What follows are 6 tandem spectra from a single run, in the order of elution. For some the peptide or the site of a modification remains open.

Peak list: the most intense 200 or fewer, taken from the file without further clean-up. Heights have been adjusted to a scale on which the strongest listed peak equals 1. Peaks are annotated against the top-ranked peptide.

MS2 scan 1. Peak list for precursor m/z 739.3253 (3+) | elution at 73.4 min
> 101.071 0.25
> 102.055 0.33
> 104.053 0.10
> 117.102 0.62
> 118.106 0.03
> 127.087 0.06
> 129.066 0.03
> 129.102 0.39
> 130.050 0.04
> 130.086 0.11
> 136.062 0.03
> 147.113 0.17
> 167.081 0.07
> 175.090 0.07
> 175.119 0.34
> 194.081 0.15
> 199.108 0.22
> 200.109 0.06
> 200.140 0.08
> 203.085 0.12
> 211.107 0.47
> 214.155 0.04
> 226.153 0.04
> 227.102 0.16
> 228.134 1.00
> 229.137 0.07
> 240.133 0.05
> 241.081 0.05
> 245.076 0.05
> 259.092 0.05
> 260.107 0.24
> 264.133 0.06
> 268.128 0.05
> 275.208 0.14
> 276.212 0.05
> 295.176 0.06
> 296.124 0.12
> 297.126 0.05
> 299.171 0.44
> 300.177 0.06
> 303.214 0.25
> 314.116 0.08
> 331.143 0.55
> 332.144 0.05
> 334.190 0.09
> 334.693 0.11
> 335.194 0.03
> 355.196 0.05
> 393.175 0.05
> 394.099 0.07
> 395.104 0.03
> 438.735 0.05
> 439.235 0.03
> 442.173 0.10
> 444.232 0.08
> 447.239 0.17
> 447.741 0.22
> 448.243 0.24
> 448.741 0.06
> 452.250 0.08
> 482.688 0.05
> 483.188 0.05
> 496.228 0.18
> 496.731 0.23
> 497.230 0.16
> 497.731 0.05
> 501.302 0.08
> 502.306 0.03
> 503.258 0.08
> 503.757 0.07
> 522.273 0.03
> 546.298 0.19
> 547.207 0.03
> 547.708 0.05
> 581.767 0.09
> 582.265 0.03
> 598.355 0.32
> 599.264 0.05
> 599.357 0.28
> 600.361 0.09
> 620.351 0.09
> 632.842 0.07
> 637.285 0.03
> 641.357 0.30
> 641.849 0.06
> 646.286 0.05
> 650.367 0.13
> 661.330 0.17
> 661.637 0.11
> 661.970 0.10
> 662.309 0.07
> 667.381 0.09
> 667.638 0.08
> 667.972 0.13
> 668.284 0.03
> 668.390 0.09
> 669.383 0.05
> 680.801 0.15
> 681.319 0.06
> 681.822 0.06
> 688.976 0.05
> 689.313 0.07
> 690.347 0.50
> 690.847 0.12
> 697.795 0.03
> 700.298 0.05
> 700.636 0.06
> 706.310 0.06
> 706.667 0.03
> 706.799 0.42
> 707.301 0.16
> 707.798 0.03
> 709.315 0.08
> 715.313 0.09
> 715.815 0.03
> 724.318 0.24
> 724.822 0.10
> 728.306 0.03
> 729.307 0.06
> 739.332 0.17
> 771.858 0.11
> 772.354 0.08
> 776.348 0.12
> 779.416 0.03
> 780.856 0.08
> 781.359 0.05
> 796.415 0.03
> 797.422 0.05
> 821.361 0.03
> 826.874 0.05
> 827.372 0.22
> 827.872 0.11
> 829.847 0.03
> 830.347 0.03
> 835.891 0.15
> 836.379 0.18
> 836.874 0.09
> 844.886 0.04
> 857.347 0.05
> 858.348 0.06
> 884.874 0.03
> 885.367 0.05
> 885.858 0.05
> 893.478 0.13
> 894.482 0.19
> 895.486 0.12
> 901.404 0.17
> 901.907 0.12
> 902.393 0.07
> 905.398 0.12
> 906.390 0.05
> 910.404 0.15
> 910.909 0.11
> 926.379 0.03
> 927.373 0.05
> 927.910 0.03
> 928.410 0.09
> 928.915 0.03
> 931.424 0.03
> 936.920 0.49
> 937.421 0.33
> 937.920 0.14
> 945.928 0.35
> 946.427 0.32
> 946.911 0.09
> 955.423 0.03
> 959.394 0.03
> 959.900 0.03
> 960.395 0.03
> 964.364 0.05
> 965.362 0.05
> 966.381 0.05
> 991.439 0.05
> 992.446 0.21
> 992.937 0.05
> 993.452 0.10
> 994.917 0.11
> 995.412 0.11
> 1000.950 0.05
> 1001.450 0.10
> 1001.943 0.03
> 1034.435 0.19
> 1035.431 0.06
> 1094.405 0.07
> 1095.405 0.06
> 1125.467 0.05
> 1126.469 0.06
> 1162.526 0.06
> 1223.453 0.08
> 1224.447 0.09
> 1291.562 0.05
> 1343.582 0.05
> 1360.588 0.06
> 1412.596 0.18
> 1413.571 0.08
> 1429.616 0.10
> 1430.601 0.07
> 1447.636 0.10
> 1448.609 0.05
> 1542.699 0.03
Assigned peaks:
101.071 → immonium Q
102.055 → immonium E
104.053 → immonium M
175.119 → y1
200.140 → a2
211.107 → b2-NH3
228.134 → b2
229.137 → b2 isotope
299.171 → b3
300.177 → b3 isotope
303.214 → y2
331.143 → QAM internal
332.144 → QAM internal isotope
546.298 → y4
581.767 → y9++
582.265 → y9++ isotope
637.285 → y10-H2O++
646.286 → y10++
661.330 → y5
680.801 → y11-H3PO4++
706.667 → precursor-H3PO4+++
724.318 → y12-H3PO4++
724.822 → y12-H3PO4++ isotope
776.348 → y6
780.856 → y13-H3PO4++
781.359 → y13-H3PO4++ isotope
829.847 → y13++
830.347 → y13++ isotope
844.886 → y14-H3PO4++
884.874 → y14-H2O++
885.367 → y14-NH3++
905.398 → y7
910.404 → y15-H3PO4++
910.909 → y15-H3PO4++ isotope
945.928 → y16-H3PO4++
946.427 → y16-H3PO4++ isotope
959.394 → y15++
959.900 → y15++ isotope
960.395 → y15++ 2nd isotope
994.917 → y16++
995.412 → y16++ isotope
1034.435 → y8
1035.431 → y8 isotope
1162.526 → y9
1360.588 → y11-H3PO4
1447.636 → y12-H3PO4
Best match: VQAMQISS[Phospho]EKEEDDNEKR (0.95)
Precursor mass error: +3.5 ppm
Order not fixed by the main ion series: V1-Q2, M4-Q5, I6-S8, N15-E16

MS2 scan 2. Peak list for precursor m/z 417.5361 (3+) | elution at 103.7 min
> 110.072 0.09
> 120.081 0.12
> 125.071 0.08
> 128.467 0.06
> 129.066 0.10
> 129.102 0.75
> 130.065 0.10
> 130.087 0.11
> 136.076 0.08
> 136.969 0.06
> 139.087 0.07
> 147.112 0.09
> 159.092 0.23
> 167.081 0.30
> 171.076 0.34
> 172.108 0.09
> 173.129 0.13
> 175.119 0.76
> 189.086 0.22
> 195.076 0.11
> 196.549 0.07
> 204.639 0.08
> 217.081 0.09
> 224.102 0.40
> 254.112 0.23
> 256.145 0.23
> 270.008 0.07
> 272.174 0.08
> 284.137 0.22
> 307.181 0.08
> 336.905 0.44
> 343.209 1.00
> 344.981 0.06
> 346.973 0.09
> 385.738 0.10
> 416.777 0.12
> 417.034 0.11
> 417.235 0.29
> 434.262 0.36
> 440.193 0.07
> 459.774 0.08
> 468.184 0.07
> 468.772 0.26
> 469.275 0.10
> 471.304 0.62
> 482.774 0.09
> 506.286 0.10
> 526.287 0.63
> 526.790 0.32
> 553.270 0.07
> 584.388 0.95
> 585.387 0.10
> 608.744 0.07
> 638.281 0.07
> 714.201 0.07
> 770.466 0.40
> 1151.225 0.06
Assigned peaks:
159.092 → immonium W
172.108 → y3++
175.119 → y1
189.086 → a2
217.081 → b2
256.145 → PW-CO internal
284.137 → PW internal
343.209 → y3
385.738 → y6++
434.262 → y7++
468.772 → y8-H3PO4++
469.275 → y8-H3PO4++ isotope
471.304 → y4
526.287 → y9-H3PO4++
526.790 → y9-H3PO4++ isotope
584.388 → y5
585.387 → y5 isotope
770.466 → y6
Best match: TDS[Phospho]PWIKPAR (0.99)
Precursor mass error: +0.7 ppm
Order not fixed by the main ion series: T1-D2, P8-A9

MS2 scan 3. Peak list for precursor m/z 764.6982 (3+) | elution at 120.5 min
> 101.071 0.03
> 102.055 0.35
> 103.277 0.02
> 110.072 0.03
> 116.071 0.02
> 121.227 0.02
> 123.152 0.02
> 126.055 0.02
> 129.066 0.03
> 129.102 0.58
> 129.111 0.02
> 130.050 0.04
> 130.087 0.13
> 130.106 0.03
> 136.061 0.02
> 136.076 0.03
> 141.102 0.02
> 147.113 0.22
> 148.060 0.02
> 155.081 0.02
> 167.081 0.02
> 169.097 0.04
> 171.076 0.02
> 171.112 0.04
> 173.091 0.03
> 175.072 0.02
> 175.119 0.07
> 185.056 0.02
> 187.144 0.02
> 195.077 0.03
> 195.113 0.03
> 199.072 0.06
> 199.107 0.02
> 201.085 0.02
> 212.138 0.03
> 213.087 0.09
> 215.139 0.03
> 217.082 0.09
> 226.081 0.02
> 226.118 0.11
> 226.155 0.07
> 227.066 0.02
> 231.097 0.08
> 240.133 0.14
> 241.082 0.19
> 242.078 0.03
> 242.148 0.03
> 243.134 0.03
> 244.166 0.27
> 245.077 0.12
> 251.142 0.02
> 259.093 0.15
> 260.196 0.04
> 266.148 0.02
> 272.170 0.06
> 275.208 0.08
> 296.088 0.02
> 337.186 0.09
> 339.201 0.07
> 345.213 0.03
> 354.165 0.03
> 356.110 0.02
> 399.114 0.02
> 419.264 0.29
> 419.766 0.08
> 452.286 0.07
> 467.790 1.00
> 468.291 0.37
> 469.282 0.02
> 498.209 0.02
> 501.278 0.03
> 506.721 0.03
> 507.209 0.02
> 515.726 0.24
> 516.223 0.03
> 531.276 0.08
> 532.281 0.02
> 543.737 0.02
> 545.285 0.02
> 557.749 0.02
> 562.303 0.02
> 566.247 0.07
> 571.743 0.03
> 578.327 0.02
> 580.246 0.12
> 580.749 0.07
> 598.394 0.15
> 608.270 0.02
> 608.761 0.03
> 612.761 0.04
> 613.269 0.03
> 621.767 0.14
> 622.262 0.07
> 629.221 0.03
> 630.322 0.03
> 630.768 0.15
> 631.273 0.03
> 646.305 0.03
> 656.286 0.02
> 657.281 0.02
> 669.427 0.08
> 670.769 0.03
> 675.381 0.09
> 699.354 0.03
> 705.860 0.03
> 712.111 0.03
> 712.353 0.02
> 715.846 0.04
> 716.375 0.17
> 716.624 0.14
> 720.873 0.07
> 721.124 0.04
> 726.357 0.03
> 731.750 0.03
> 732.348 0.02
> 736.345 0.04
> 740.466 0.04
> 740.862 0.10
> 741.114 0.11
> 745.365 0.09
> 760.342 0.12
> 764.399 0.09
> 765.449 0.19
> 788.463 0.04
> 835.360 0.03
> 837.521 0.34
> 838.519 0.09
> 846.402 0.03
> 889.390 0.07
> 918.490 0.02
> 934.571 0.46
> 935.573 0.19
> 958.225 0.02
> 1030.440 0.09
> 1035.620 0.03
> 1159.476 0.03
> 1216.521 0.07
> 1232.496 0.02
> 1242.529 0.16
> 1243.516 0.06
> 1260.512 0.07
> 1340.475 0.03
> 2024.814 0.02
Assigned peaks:
101.071 → immonium Q
102.055 → immonium E
129.102 → y1-H2O
130.087 → y1-NH3
147.113 → y1
187.144 → y3++
240.133 → PAA internal
251.142 → b4++
260.196 → y2
266.148 → PPA internal
337.186 → PPAA internal
339.201 → PQL internal
419.264 → y8++
419.766 → y8++ isotope
452.286 → PQLI internal
467.790 → y9++
468.291 → y9++ isotope
501.278 → b4
515.726 → b9-H3PO4++
516.223 → b9-H3PO4++ isotope
578.327 → PAAPQL internal
580.246 → b10-H3PO4++
580.749 → b10-H3PO4++ isotope
598.394 → y5
630.322 → b5
630.768 → b11-H3PO4++
631.273 → b11-H3PO4++ isotope
669.427 → y6
740.466 → y7
837.521 → y8
838.519 → y8 isotope
846.402 → b7
934.571 → y9
935.573 → y9 isotope
1030.440 → b9-H3PO4
1035.620 → y10
1159.476 → b10-H3PO4
Best match: KRESESES[Phospho]DETPPAAPQLIK (0.85) / KRESES[Phospho]ESDETPPAAPQLIK (0.10)
Precursor mass error: +2.0 ppm
Order not fixed by the main ion series: K1-S4, S6-E7, S8-E10, P16-Q17

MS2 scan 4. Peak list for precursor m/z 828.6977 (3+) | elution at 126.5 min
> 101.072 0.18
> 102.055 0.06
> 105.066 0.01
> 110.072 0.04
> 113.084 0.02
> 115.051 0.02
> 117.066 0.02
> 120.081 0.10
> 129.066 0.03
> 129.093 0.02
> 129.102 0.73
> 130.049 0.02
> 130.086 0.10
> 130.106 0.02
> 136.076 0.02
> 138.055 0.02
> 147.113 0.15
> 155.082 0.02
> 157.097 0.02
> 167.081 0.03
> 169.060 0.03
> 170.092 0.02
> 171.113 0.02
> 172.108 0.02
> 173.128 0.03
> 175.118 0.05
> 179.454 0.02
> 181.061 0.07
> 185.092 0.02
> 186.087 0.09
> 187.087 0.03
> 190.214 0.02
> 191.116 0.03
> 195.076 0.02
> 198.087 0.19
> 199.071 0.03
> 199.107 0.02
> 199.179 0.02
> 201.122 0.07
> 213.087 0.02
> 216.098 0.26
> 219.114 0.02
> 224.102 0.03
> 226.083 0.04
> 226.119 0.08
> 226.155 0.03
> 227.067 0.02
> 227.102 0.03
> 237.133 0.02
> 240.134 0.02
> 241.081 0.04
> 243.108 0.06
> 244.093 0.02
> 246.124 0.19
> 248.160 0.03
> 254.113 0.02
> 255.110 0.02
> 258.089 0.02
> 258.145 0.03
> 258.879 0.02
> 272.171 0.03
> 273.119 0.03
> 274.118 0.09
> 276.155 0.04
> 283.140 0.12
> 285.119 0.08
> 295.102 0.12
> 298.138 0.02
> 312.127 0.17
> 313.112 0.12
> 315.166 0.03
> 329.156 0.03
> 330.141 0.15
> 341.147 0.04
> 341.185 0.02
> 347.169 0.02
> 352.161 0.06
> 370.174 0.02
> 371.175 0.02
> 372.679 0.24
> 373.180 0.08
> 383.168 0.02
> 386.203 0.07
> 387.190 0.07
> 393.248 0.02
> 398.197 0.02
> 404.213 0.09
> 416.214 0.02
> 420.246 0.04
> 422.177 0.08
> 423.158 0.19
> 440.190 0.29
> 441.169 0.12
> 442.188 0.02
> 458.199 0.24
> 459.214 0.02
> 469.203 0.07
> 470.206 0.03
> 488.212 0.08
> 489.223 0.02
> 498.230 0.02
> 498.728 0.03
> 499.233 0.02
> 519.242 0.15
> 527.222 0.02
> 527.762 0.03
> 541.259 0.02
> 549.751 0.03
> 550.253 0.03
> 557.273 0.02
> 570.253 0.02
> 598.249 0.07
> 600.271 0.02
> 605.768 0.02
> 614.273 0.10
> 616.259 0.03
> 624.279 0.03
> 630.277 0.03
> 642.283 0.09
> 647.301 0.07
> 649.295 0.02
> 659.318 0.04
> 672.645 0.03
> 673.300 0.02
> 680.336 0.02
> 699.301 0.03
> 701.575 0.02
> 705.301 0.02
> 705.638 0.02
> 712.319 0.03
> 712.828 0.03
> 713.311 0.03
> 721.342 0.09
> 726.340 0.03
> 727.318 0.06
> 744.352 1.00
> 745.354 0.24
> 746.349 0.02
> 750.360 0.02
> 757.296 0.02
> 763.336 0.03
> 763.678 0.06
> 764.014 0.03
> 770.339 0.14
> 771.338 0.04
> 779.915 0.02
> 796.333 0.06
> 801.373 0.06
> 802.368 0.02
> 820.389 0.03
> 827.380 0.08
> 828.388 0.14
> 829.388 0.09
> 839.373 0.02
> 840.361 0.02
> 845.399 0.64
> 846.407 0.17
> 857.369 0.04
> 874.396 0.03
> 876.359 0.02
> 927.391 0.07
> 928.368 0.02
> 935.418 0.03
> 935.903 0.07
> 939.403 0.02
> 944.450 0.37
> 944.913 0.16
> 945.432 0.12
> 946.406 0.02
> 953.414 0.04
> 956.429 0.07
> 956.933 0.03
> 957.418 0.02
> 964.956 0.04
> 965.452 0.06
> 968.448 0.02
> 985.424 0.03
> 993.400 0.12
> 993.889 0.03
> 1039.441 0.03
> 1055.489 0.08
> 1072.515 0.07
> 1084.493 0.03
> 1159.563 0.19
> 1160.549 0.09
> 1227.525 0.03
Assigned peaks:
101.072 → a1
102.055 → immonium E
115.051 → GG internal
120.081 → immonium F
129.102 → y1-H2O
130.086 → y1-NH3
130.106 → y1-H2O isotope
147.113 → y1
155.082 → PG internal
157.097 → PS-CO internal
167.081 → PS-H2O internal
169.060 → b2-NH3
171.113 → TP-CO internal
173.128 → VT-CO internal
185.092 → PS internal
186.087 → b2
198.087 → SQ-H2O internal
199.107 → TP internal
201.122 → VT internal
216.098 → SQ internal
226.083 → b3-NH3
226.119 → QP internal
243.108 → b3
244.093 → QD internal
255.110 → GSQ-H2O internal
258.145 → y2-H2O
273.119 → GSQ internal
276.155 → y2
283.140 → PGQ internal
312.127 → b4-H2O
313.112 → b4-NH3
315.166 → SQV internal
330.141 → b4
341.147 → PQD internal
370.174 → GSQP internal
372.679 → y6++
373.180 → y6++ isotope
386.203 → y3-H2O
387.190 → y3-NH3
404.213 → y3
416.214 → SQVT internal
440.190 → b5-H2O
441.169 → b5-NH3
458.199 → b5
469.203 → PQDQ internal
470.206 → PQDQ internal isotope
498.230 → PGQSQ internal
519.242 → y4
527.762 → y9-H2O++
598.249 → PQDQE internal
624.279 → b7-H2O
630.277 → y5-NH3
642.283 → b7
647.301 → y5
721.342 → y13++
726.340 → y6-H2O
727.318 → y6-NH3
744.352 → y6
745.354 → y6 isotope
796.333 → y14-NH3++
845.399 → y7
846.407 → y7 isotope
964.956 → y18-H3PO4++
965.452 → y18-H3PO4++ isotope
1055.489 → y9-NH3
1072.515 → y9
1159.563 → y10
1227.525 → b13-H3PO4
Best match: QGGSQPSSFS[Phospho]PGQSQVTPQDQEK (0.75) / QGGSQPSS[Phospho]FSPGQSQVTPQDQEK (0.20)

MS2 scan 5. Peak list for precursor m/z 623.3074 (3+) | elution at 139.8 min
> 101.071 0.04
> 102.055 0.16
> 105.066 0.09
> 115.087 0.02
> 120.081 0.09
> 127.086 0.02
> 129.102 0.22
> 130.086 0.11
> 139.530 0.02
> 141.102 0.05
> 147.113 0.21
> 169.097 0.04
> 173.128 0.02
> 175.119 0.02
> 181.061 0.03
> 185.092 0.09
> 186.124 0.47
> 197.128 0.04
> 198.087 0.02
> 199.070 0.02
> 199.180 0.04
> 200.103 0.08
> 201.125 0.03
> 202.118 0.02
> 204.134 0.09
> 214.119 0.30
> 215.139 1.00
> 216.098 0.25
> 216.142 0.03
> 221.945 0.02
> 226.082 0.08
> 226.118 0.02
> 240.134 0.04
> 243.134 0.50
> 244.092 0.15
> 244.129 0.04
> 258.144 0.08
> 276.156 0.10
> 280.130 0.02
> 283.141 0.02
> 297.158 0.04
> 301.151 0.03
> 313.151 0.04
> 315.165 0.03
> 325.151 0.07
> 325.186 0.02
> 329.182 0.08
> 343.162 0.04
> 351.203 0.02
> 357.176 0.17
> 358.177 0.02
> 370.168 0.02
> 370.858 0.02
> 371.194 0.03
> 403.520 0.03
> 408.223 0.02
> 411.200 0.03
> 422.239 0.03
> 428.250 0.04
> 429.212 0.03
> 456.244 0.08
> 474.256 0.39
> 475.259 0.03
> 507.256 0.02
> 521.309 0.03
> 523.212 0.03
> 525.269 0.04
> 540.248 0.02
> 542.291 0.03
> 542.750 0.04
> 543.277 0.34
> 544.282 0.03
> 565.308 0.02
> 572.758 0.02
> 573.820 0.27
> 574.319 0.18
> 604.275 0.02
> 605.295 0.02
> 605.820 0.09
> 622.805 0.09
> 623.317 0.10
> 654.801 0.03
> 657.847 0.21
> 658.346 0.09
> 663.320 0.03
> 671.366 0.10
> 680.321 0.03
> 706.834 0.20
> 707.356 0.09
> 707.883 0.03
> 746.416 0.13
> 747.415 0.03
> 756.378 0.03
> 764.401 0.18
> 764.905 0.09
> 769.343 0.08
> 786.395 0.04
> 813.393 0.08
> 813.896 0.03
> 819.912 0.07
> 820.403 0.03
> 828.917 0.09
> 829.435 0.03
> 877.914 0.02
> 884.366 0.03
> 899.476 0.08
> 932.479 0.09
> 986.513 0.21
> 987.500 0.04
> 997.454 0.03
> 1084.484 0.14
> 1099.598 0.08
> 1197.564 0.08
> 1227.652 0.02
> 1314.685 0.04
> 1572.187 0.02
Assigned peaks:
101.071 → immonium Q
102.055 → immonium E
129.102 → y1-H2O
130.086 → y1-NH3
147.113 → y1
173.128 → LS-CO internal
186.124 → NV-CO internal
198.087 → SQ-H2O internal
201.125 → LS internal
214.119 → NV internal
215.139 → a2
216.098 → SQ internal
216.142 → a2 isotope
226.082 → EN-H2O internal
243.134 → b2
244.092 → EN internal
244.129 → DK internal
258.144 → y2-H2O
276.156 → y2
283.141 → NVS-H2O internal
297.158 → VSQ-H2O internal
301.151 → NVS internal
315.165 → VSQ internal
325.151 → ENV-H2O internal
329.182 → a3
343.162 → ENV internal
357.176 → b3
358.177 → b3 isotope
428.250 → a4
429.212 → NVSQ internal
456.244 → b4
474.256 → y4
475.259 → y4 isotope
525.269 → b5-H2O
542.750 → y9++
543.277 → b5
544.282 → b5 isotope
605.820 → b11-NH3++
654.801 → y11-NH3++
657.847 → y12-H3PO4++
658.346 → y12-H3PO4++ isotope
663.320 → y11++
671.366 → y6-H3PO4
706.834 → y12++
756.378 → y13++
764.401 → y14-H3PO4++
764.905 → y14-H3PO4++ isotope
769.343 → y6
786.395 → y7-H3PO4
813.393 → y14++
813.896 → y14++ isotope
828.917 → y15-H3PO4++
877.914 → y15++
884.366 → y7
899.476 → y8-H3PO4
986.513 → y9-H3PO4
997.454 → y8
1084.484 → y9
1099.598 → y10-H3PO4
1197.564 → y10
1227.652 → b11
1314.685 → y12-H3PO4
Best match: LENVSQLSLDKS[Phospho]PTEK (0.99)
Precursor mass error: +1.5 ppm
Order not fixed by the main ion series: P13-T14

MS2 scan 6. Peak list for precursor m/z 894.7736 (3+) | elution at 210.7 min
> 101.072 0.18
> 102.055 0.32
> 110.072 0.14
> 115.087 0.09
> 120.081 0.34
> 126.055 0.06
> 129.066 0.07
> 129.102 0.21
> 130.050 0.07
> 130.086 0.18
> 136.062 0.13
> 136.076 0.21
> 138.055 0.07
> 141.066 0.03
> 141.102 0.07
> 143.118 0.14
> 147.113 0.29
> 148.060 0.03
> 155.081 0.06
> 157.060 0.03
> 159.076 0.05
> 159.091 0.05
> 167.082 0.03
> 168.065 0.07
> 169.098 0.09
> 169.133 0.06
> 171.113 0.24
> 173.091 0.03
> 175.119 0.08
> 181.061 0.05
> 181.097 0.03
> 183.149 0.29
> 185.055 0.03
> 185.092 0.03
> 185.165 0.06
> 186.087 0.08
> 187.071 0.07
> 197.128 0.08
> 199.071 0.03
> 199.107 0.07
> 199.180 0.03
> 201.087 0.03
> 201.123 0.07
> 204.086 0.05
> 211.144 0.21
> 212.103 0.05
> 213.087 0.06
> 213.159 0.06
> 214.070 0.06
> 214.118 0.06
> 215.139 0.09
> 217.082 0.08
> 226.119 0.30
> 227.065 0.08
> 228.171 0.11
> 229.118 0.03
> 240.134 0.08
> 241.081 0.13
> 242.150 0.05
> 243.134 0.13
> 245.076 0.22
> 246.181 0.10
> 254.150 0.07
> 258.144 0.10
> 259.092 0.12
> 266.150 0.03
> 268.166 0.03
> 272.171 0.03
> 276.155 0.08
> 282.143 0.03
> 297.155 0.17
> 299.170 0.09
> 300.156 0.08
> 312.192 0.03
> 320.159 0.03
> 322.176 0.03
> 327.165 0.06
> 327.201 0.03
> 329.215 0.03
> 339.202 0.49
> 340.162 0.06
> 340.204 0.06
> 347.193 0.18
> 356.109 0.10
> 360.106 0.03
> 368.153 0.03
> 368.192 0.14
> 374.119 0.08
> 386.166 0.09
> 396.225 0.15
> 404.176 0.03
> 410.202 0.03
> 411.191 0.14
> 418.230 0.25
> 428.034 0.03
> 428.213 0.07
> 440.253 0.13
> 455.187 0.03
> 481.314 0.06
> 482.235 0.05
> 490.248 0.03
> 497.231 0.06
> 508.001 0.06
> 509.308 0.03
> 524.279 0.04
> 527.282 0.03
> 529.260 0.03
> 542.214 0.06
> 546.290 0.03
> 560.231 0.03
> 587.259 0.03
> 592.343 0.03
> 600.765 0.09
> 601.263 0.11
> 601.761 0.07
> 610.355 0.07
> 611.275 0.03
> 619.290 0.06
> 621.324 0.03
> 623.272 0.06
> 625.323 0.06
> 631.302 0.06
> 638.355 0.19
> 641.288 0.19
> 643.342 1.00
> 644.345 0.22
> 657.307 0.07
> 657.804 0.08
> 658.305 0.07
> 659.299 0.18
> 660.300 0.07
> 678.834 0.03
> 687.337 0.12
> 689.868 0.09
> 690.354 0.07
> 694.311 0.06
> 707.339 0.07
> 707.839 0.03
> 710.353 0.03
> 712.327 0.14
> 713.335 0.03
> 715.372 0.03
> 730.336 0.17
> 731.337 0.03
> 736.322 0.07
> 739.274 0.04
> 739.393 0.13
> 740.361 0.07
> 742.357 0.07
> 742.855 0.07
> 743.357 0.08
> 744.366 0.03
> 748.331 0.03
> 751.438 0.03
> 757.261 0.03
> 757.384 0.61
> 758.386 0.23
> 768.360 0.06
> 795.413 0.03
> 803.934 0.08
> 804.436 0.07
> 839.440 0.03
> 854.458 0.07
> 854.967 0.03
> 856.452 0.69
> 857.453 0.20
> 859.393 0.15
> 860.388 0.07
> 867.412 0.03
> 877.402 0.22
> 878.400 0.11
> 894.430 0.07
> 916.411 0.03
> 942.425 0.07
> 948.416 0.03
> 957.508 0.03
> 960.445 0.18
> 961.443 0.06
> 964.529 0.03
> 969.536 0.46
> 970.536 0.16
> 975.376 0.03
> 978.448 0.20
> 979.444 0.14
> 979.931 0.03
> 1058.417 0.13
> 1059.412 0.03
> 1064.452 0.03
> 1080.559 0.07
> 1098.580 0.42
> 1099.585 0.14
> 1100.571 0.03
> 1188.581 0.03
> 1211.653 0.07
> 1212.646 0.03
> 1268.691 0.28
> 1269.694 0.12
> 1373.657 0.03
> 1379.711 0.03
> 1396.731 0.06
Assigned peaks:
101.072 → immonium Q
102.055 → immonium E
120.081 → immonium F
129.102 → y1-H2O
130.086 → y1-NH3
141.066 → GT-H2O internal
143.118 → VA-CO internal
147.113 → y1
155.081 → TA-H2O internal
157.060 → b2-H2O
159.076 → GT internal
171.113 → VA internal
173.091 → TA internal
181.097 → TP-H2O internal
183.149 → PL-CO internal
185.165 → IV-CO internal
186.087 → QG internal
199.107 → TP internal
201.087 → AE internal
211.144 → PL internal
212.103 → NP internal
213.159 → IV internal
214.118 → VN internal
215.139 → LE-CO internal
226.119 → PQ internal
242.150 → LQ internal
243.134 → LE internal
258.144 → y2-H2O
276.155 → y2
282.143 → GLE-H2O internal
297.155 → PQA internal
299.170 → LQG internal
300.156 → GLE internal
312.192 → TPL internal
320.159 → AFT internal
322.176 → y6++
327.201 → IVN internal
339.202 → PLQ internal
340.162 → NPQ internal
340.204 → PLQ internal isotope
347.193 → y3
368.192 → PQAA internal
386.166 → b5-H2O
396.225 → PLQG internal
404.176 → b5
418.230 → y4
428.213 → QGLE internal
440.253 → TPLQ internal
509.308 → PLQGL internal
529.260 → y5-NH3
546.290 → y5
560.231 → b7-H3PO4
638.355 → PLQGLE internal
643.342 → y6
644.345 → y6 isotope
659.299 → b8-H3PO4
660.300 → b8-H3PO4 isotope
689.868 → y13-H2O++
730.336 → b9-H3PO4
731.337 → b9-H3PO4 isotope
740.361 → y7-NH3
757.384 → y7
758.386 → y7 isotope
856.452 → y8
857.453 → y8 isotope
877.402 → b10-H3PO4
878.400 → b10-H3PO4 isotope
969.536 → y9
970.536 → y9 isotope
975.376 → b10
978.448 → b11-H3PO4
979.444 → b11-H3PO4 isotope
1058.417 → b11-H2O
1059.412 → b11-H2O isotope
1080.559 → y10-H2O
1098.580 → y10
1099.585 → y10 isotope
1188.581 → b13-H3PO4
1211.653 → y11
1212.646 → y11 isotope
1268.691 → y12
1269.694 → y12 isotope
1379.711 → y13-NH3
1396.731 → y13
Best match: SSGTAS[Phospho]SVAFTPLQGLEIVNPQAAEK (0.25) / SSGT[Phospho]ASSVAFTPLQGLEIVNPQAAEK (0.20) / SSGTASS[Phospho]VAFTPLQGLEIVNPQAAEK (0.20) / SS[Phospho]GTASSVAFTPLQGLEIVNPQAAEK (0.20)

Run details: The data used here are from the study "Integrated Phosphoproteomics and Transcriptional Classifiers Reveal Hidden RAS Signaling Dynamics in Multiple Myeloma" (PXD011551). Material from Homo sapiens was analysed. The sample: health: multiple myeloma; strain: AMO-1; extract: phosphopeptide enrichment (Fe3+-IMAC). Enzyme used for proteolysis: trypsin. These are HCD spectra acquired on Q Exactive Plus.